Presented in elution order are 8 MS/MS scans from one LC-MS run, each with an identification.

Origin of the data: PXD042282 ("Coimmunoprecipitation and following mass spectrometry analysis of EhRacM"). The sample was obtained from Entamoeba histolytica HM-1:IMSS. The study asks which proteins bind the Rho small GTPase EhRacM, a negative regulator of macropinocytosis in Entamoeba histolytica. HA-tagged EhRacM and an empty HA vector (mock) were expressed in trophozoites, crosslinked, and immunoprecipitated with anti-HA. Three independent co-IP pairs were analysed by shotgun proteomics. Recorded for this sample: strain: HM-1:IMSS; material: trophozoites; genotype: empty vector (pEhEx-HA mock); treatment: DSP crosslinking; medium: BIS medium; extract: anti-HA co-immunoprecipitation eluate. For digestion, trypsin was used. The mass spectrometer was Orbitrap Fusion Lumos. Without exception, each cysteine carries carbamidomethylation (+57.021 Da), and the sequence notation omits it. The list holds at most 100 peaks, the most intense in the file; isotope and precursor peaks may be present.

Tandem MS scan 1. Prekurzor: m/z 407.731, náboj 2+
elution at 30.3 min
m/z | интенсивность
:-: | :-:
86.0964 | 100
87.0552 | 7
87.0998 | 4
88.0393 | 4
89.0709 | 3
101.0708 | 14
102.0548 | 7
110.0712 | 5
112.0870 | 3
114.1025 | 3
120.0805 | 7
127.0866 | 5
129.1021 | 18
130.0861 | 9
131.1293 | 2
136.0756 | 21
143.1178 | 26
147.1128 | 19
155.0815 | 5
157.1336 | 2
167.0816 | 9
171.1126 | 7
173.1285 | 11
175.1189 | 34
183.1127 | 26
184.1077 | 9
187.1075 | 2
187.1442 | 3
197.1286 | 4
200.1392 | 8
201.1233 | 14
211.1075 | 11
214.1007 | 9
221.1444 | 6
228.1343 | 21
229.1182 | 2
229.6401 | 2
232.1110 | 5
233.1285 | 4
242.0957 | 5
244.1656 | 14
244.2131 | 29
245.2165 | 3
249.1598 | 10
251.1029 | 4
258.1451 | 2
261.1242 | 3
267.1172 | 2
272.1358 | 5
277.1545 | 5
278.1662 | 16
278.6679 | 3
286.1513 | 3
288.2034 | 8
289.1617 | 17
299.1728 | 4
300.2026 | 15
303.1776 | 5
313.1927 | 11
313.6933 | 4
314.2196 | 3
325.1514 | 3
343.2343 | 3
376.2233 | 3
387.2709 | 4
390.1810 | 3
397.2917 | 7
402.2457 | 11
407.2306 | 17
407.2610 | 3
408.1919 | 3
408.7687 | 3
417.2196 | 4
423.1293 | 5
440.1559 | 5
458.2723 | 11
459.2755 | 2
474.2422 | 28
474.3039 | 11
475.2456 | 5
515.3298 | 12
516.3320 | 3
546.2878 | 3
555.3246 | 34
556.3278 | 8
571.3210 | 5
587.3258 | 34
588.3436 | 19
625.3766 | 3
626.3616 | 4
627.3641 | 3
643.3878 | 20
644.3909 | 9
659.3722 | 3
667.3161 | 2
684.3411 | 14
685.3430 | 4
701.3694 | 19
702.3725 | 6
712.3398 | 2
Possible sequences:
* LNLGQNR (prob. 0.95)
Elemental formula: C33H59N13O11; Residues the ladder does not order: none
Peak labels:
86.0964,imm(L/I)
175.1189,y1
587.3258,y5
474.2422,y4
228.1343,b2
701.3694,y6
289.1617,y2
684.3411,y6-NH3
101.0708,imm(Q)
211.1075,b2-NH3
200.1392,a2
87.0552,imm(N)
702.3725,y6 iso1
272.1358,y2-NH3
475.2456,y4 iso1
299.1728,internal-LGQ
685.3430,y6-NH3 iso1
87.0998,imm(L/I) iso1
417.2196,y3
112.0870,imm(R-NH3)

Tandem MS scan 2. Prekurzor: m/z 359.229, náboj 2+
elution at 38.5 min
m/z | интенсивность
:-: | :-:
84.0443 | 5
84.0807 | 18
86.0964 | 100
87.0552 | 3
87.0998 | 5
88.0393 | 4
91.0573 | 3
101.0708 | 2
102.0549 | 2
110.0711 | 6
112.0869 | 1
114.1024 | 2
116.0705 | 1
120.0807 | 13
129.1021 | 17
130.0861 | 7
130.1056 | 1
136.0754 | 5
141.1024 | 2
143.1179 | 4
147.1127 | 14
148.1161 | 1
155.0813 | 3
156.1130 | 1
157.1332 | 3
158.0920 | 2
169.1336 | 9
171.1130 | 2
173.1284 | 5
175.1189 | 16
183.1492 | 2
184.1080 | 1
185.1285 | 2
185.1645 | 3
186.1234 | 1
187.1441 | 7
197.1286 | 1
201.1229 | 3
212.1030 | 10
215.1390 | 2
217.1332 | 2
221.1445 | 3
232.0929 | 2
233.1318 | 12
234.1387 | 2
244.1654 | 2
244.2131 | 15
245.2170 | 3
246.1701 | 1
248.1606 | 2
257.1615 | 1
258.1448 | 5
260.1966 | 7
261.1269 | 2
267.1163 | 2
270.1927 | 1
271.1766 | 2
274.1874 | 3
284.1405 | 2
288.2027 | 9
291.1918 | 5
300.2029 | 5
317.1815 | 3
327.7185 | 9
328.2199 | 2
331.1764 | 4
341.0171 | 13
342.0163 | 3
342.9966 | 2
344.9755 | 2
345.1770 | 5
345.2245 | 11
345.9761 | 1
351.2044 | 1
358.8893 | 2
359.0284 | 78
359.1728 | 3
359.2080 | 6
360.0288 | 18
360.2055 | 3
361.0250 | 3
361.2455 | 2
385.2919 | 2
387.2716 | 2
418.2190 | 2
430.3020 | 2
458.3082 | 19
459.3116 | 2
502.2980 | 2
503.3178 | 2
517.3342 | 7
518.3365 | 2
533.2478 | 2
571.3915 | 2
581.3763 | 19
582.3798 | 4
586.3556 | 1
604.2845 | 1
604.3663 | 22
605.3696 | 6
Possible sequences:
* ISSGLLK (prob. 0.90)
Elemental formula: C32H60N8O10; Residues the ladder does not order: none
Peak labels:
86.0964,imm(L/I)
604.3663,y6
84.0807,imm(K-NH3)
129.1021,y1-H2O
147.1127,y1
130.0861,y1-NH3
260.1966,y2
517.3342,y5
605.3696,y6 iso1
345.1770,b4
173.1284,a2
258.1448,internal-SGL
87.0998,imm(L/I) iso1
317.1815,a4
201.1229,b2
518.3365,y5 iso1
430.3020,y4
232.0929,internal-SSG
130.1056,y1-H2O iso1
148.1161,y1 iso1
586.3556,y6-H2O

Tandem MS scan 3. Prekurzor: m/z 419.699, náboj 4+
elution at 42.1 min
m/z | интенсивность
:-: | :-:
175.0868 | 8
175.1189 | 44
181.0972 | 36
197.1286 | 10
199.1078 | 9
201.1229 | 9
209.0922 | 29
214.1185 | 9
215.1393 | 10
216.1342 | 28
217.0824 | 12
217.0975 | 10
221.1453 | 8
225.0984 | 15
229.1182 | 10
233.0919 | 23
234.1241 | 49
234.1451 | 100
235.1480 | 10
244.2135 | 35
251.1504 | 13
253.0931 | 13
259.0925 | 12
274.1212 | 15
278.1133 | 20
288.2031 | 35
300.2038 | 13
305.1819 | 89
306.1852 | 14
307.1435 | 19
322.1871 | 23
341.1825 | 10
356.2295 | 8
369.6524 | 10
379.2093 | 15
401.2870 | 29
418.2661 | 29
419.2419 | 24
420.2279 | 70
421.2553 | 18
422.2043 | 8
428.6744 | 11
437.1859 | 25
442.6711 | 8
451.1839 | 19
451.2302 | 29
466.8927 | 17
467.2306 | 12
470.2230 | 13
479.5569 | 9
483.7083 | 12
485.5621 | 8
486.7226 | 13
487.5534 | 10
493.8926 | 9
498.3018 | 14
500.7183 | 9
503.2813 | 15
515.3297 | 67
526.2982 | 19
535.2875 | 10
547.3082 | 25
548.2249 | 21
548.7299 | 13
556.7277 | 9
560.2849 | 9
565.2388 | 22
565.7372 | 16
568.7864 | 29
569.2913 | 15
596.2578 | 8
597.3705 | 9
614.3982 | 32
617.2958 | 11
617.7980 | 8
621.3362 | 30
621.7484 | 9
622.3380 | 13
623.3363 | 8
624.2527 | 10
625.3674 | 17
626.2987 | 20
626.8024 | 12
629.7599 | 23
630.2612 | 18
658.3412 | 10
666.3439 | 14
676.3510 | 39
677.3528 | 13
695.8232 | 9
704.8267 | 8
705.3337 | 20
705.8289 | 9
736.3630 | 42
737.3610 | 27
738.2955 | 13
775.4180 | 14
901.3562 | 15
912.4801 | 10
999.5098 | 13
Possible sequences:
* YNFDHSHVEEIASK (prob. 0.99)
Elemental formula: C74H106N20O25; Residues the ladder does not order: Y1-N2, S13-K14
Peak labels:
234.1451,y2
305.1819,y3
676.3510,y6
568.7864,y10++
216.1342,y2-H2O
547.3082,y5
629.7599,b10++
565.2388,b9++
626.2987,y11++
278.1133,b2
451.1839,b7++
630.2612,b10++ iso1
466.8927,y12+++
565.7372,b9++ iso1
379.2093,y7-H2O++
901.3562,b7
569.2913,y10++ iso1
306.1852,y3 iso1
775.4180,y7
999.5098,y9
677.3528,y6 iso1
626.8024,y11++ iso1
467.2306,y12+++ iso1
617.2958,y11-H2O++
235.1480,y2 iso1
658.3412,y6-H2O
912.4801,y8
500.7183,b8++
201.1229,y4-NH3++
556.7277,b9-NH3++
442.6711,b7-NH3++
617.7980,y11-H2O++ iso1

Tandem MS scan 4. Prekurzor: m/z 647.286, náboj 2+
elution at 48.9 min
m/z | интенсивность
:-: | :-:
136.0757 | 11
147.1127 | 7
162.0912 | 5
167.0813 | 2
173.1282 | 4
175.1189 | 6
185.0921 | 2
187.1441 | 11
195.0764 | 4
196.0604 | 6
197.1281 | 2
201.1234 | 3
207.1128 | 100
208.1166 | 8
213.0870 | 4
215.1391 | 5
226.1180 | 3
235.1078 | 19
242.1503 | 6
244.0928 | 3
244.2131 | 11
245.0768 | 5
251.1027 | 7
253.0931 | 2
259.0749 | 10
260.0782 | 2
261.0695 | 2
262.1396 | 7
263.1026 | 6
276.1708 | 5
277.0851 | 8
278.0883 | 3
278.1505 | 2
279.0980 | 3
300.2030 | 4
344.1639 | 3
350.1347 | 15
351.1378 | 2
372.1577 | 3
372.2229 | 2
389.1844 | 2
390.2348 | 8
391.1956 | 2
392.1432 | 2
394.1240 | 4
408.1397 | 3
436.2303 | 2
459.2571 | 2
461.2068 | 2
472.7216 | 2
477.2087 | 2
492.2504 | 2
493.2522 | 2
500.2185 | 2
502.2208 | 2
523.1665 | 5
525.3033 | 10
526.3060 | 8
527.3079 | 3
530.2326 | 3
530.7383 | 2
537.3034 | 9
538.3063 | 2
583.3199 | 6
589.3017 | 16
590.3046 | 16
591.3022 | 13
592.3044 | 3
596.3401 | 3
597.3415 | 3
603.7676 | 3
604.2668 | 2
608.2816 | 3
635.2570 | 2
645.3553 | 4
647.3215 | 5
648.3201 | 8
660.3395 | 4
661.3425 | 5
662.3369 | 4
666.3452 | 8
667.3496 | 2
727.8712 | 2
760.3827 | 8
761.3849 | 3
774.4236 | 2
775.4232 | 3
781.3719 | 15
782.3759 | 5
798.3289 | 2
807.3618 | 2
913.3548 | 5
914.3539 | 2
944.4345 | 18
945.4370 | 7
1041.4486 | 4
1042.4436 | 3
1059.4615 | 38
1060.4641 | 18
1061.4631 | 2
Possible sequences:
* SFDYDEFKDK (prob. 0.99)
Elemental formula: C59H80N12O21; Residues the ladder does not order: none
Peak labels:
207.1128,a2
1059.4615,y8
235.1078,b2
1060.4641,y8 iso1
944.4345,y7
781.3719,y6
350.1347,b3
136.0757,imm(Y)
537.3034,y4
208.1166,a2 iso1
666.3452,y5
390.2348,y3
147.1127,y1
945.4370,y7 iso1
251.1027,internal-DY-CO
262.1396,y2
263.1026,internal-FD
523.1665,internal-DYDE
276.1708,internal-FK
782.3759,y6 iso1
245.0768,internal-DE
394.1240,internal-DYD
1041.4486,y8-H2O
603.7676,y9++
279.0980,internal-DY
1042.4436,y8-H2O iso1
408.1397,internal-YDE
530.2326,y8++
530.7383,y8++ iso1
538.3063,y4 iso1
1061.4631,y8 iso2
472.7216,y7++
392.1432,internal-DEF
351.1378,b3 iso1
372.2229,y3-H2O
604.2668,y9++ iso1
391.1956,internal-FKD
667.3496,y5 iso1

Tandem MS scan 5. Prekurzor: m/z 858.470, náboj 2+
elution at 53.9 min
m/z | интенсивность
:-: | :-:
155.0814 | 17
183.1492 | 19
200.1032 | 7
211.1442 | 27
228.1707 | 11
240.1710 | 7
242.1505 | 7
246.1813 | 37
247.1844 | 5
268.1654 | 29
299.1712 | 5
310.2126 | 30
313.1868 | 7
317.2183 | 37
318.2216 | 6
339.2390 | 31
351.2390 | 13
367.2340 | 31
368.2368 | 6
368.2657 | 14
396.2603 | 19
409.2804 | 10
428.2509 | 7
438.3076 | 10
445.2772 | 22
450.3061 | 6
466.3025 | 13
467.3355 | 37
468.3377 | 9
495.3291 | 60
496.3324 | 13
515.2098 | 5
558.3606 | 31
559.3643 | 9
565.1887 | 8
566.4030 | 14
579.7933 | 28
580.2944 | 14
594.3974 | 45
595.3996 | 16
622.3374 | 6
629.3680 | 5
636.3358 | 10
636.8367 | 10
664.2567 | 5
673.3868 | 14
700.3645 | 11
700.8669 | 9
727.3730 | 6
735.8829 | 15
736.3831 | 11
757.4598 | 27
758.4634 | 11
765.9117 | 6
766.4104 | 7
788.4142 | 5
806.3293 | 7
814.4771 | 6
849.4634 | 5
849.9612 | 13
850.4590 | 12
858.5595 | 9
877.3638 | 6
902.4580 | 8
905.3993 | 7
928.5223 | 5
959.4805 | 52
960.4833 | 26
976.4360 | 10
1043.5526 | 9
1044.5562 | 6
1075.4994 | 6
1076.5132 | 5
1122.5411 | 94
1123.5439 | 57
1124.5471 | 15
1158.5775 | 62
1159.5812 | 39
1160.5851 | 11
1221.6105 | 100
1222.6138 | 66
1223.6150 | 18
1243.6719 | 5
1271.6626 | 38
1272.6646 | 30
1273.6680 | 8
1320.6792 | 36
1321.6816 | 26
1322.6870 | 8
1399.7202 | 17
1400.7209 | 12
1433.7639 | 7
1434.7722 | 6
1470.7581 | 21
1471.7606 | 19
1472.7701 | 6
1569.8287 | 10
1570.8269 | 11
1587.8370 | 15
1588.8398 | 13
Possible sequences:
* KGPLVVYGNDDLQAVK (prob. 0.99)
Elemental formula: C77H126N20O24; Residues the ladder does not order: none
Peak labels:
1221.6105,y11
1122.5411,y10
1222.6138,y11 iso1
1158.5775,b11
495.3291,b5
1123.5439,y10 iso1
959.4805,y9
594.3974,b6
1159.5812,b11 iso1
1271.6626,b12
317.2183,y3
246.1813,y2
467.3355,a5
1320.6792,y12
558.3606,y5
367.2340,internal-GPLV
1272.6646,b12 iso1
310.2126,internal-PLV
268.1654,internal-GPL
579.7933,b11++
757.4598,b7
211.1442,internal-PL
1321.6816,y12 iso1
960.4833,y9 iso1
445.2772,y4
1470.7581,b14
396.2603,b4
1471.7606,b14 iso1
183.1492,internal-PL-CO
1223.6150,y11 iso2
155.0814,internal-GP
1399.7202,b13
595.3996,b6 iso1
735.8829,b14++
1124.5471,y10 iso2
1587.8370,y15
673.3868,y6
566.4030,a6
368.2657,a4
580.2944,b11++ iso1
849.9612,p-NH3++
1588.8398,y15 iso1
496.3324,b5 iso1
850.4590,p-NH3++ iso1
1400.7209,b13 iso1
758.4634,b7 iso1
736.3831,b14++ iso1
1570.8269,b15 iso1
228.1707,y2-H2O
1160.5851,b11 iso2
700.3645,b13++
1569.8287,b15
636.3358,b12++
409.2804,internal-PLVV
636.8367,b12++ iso1
468.3377,a5 iso1
1043.5526,b10
559.3643,y5 iso1
700.8669,b13++ iso1
1322.6870,y12 iso2
1273.6680,b12 iso2
902.4580,y8
428.2509,y4-NH3
766.4104,y14++ iso1
1433.7639,y13
242.1505,internal-LQ
313.1868,internal-LQA
200.1032,internal-QA
1472.7701,b14 iso2
1044.5562,b10 iso1
1434.7722,y13 iso1
765.9117,y14++
814.4771,b8
318.2216,y3 iso1
727.3730,b14-NH3++
368.2368,internal-GPLV iso1
788.4142,y7
928.5223,b9
849.4634,p-H2O++
299.1712,internal-QAV
247.1844,y2 iso1
629.3680,internal-PLVVYG
1243.6719,a12

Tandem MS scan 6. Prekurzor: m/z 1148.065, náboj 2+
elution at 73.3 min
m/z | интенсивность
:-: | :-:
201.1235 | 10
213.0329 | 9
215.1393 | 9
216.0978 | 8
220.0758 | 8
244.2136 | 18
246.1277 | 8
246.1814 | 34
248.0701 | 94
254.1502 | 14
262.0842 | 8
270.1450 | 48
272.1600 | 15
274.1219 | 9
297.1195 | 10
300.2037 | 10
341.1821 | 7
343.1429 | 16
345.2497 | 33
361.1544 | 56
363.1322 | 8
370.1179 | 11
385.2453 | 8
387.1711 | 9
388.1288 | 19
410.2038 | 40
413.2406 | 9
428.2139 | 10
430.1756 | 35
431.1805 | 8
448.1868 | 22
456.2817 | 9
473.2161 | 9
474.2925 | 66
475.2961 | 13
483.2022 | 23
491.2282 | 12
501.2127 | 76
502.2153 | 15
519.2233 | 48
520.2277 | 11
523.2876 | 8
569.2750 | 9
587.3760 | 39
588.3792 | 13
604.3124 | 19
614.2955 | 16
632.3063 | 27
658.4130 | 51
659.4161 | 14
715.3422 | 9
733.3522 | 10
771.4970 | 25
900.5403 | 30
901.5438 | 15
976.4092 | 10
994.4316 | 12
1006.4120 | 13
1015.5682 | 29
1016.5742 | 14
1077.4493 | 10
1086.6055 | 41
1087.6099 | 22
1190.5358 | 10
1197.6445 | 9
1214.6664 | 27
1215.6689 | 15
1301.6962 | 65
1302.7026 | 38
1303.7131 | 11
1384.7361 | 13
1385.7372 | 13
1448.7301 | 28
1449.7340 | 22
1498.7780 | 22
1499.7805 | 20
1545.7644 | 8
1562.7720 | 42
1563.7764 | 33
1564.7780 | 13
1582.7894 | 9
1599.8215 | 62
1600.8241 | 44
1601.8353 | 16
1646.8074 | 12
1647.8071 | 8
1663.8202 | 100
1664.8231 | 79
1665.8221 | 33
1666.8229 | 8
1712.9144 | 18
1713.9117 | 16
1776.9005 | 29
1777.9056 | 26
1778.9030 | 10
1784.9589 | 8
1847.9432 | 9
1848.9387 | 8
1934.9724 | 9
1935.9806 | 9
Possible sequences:
* SCLSAITNM(+15.99)SQADELAIEVVK (prob. 0.99)
Elemental formula: C95H163N25O36S2; Residues the ladder does not order: S1-C2, V20-K21
Peak labels:
1663.8202,y15
248.0701,b2
1664.8231,y15 iso1
501.2127,b5-H2O
474.2925,y4
1301.6962,y12
1599.8215,y15-CH4SO
361.1544,b3
658.4130,y6
519.2233,b5
1600.8241,y15-CH4SO iso1
1562.7720,y14
1086.6055,y10
587.3760,y5
1302.7026,y12 iso1
430.1756,b4-H2O
246.1814,y2
345.2497,y3
1665.8221,y15 iso2
1563.7764,y14 iso1
900.5403,y8
1776.9005,y16
1015.5682,y9
1448.7301,y13
1214.6664,y11
632.3063,b6
1777.9056,y16 iso1
771.4970,y7
1087.6099,y10 iso1
448.1868,b4
1449.7340,y13 iso1
1498.7780,y14-CH4SO
1499.7805,y14-CH4SO iso1
604.3124,a6
1712.9144,y16-CH4SO
343.1429,b3-H2O
1713.9117,y16-CH4SO iso1
1601.8353,y15-CH4SO iso2
614.2955,b6-H2O
1215.6689,y11 iso1
272.1600,internal-LSA
901.5438,y8 iso1
502.2153,b5-H2O iso1
1016.5742,y9 iso1
254.1502,internal-LSA-H2O
659.4161,y6 iso1
1385.7372,y13-CH4SO iso1
588.3792,y5 iso1
1564.7780,y14 iso2
1384.7361,y13-CH4SO
475.2961,y4 iso1
1646.8074,y15-NH3
491.2282,a5
994.4316,b9
1303.7131,y12 iso2
520.2277,b5 iso1
733.3522,b7
1778.9030,y16 iso2
201.1235,internal-LS
456.2817,y4-H2O
1847.9432,y17
274.1219,internal-CL
715.3422,b7-H2O
1197.6445,y11-NH3
1934.9724,y18
413.2406,internal-AIEV
215.1393,internal-IT
1935.9806,y18 iso1
1848.9387,y17 iso1
262.0842,internal-NM(+15.99)
216.0978,internal-TN
1647.8071,y15-NH3 iso1
220.0758,a2
431.1805,b4-H2O iso1
385.2453,internal-LSAI
246.1277,internal-CL-CO
1666.8229,y15 iso3
363.1322,internal-TNM(+15.99)

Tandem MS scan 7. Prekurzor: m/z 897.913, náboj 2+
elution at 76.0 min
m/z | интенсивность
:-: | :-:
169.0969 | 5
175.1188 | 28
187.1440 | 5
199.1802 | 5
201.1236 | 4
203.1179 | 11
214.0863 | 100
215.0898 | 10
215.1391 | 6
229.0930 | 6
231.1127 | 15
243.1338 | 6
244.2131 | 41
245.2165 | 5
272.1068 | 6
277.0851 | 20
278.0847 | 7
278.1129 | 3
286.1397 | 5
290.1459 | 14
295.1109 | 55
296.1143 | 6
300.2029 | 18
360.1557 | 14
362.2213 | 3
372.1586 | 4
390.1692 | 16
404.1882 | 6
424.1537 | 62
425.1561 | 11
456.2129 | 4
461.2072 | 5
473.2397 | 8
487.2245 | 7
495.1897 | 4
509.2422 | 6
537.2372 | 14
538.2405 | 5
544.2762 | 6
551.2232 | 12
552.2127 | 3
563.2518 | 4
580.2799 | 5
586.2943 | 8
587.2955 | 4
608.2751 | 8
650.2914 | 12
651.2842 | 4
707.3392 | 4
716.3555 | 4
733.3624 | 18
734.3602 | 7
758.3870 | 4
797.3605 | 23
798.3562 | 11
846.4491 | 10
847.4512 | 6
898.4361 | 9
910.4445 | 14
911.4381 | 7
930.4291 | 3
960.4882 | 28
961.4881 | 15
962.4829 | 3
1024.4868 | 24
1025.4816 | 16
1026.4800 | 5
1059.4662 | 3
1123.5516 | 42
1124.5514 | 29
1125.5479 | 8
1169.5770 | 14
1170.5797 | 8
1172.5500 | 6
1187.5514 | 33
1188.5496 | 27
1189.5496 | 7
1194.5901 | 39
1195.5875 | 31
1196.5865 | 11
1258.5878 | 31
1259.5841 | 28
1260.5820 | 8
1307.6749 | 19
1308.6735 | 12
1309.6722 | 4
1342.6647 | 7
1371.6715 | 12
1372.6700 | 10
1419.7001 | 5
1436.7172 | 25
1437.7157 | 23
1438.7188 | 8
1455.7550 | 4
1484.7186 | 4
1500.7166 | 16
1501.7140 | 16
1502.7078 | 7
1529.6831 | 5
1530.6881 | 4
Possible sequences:
* FM(+15.99)ELAYNLFVM(+15.99)NDR (prob. 0.99)
Elemental formula: C80H119N19O24S2; Residues the ladder does not order: F1-M2
Peak labels:
424.1537,b3
295.1109,b2
1123.5516,y9-CH4SO
1194.5901,y10-CH4SO
1187.5514,y9
1195.5875,y10-CH4SO iso1
1258.5878,y10
1124.5514,y9-CH4SO iso1
1259.5841,y10 iso1
175.1188,y1
960.4882,y8-CH4SO
1188.5496,y9 iso1
1436.7172,y12-CH4SO
1024.4868,y8
1437.7157,y12-CH4SO iso1
797.3605,y6
1307.6749,y11-CH4SO
733.3624,y6-CH4SO
1025.4816,y8 iso1
1501.7140,y12 iso1
390.1692,internal-M(+15.99)EL
1500.7166,y12
231.1127,b2-CH4SO
961.4881,y8-CH4SO iso1
290.1459,y2
360.1557,b3-CH4SO
537.2372,b4
910.4445,y7
551.2232,y4
1308.6735,y11-CH4SO iso1
650.2914,y5
1371.6715,y11
425.1561,b3 iso1
1196.5865,y10-CH4SO iso2
846.4491,y7-CH4SO
1372.6700,y11 iso1
1260.5820,y10 iso2
586.2943,y5-CH4SO
1125.5479,y9-CH4SO iso2
608.2751,b5
473.2397,b4-CH4SO
1438.7188,y12-CH4SO iso2
1502.7078,y12 iso2
734.3602,y6-CH4SO iso1
487.2245,y4-CH4SO
1189.5496,y9 iso2
509.2422,a4
296.1143,b2 iso1
544.2762,b5-CH4SO
404.1882,y3
847.4512,y7-CH4SO iso1
580.2799,a5
461.2072,internal-M(+15.99)ELA
1026.4800,y8 iso2
538.2405,b4 iso1
1309.6722,y11-CH4SO iso2
707.3392,b6-CH4SO
372.1586,internal-M(+15.99)EL-H2O
587.2955,y5-CH4SO iso1
962.4829,y8-CH4SO iso2

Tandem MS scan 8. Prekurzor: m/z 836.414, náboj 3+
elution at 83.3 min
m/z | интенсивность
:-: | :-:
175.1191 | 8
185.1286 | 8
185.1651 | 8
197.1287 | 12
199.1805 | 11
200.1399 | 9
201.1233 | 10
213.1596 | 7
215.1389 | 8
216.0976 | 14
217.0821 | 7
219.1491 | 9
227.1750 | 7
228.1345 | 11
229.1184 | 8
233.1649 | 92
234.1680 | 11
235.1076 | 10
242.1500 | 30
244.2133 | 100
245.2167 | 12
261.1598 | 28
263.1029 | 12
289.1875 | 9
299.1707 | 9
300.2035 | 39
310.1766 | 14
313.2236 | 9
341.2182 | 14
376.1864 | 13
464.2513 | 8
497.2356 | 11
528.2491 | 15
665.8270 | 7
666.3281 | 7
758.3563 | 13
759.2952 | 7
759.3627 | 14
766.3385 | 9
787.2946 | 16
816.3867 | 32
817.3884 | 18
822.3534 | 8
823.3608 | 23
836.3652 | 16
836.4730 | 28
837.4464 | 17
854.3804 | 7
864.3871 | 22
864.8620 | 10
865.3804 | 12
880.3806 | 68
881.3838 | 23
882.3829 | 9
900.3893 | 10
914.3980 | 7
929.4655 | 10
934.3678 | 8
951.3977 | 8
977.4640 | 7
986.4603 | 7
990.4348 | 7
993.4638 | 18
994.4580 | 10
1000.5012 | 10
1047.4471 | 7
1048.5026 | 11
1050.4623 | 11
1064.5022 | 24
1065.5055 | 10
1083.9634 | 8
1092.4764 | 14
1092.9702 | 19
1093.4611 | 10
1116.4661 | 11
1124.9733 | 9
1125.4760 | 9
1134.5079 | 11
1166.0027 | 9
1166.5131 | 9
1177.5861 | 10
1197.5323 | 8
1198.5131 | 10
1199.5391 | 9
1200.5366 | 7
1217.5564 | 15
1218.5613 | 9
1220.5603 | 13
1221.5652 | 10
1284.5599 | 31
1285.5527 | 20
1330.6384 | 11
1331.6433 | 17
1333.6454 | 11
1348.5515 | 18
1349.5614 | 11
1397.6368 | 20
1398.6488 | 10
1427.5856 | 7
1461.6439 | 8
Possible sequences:
* GLAVMNTFGPDNIIAIGGGSAM(+15.99)DAAK (prob. 0.90)
Elemental formula: C107H175N29O36S2; Residues the ladder does not order: G1-A3, M5-N12, G19-D23, A24-K26
Peak labels:
880.3806,y10
816.3867,y10-CH4SO
242.1500,b3
1064.5022,y12
881.3838,y10 iso1
823.3608,y9
993.4638,y11
817.3884,y10-CH4SO iso1
1331.6433,b13 iso1
1217.5564,b12
341.2182,b4
216.0976,internal-GSA
759.3627,y9-CH4SO
497.2356,y11++
228.1345,internal-IGG
1330.6384,b13
201.1233,y2-NH3
1065.5055,y12 iso1
929.4655,y11-CH4SO
1000.5012,y12-CH4SO
1177.5861,y13
1218.5613,b12 iso1
200.1399,y2-H2O
766.3385,y8
882.3829,y10 iso2
299.1707,internal-AIGG
289.1875,y3
1199.5391,b12-H2O
313.2236,a4
1200.5366,b12-H2O iso1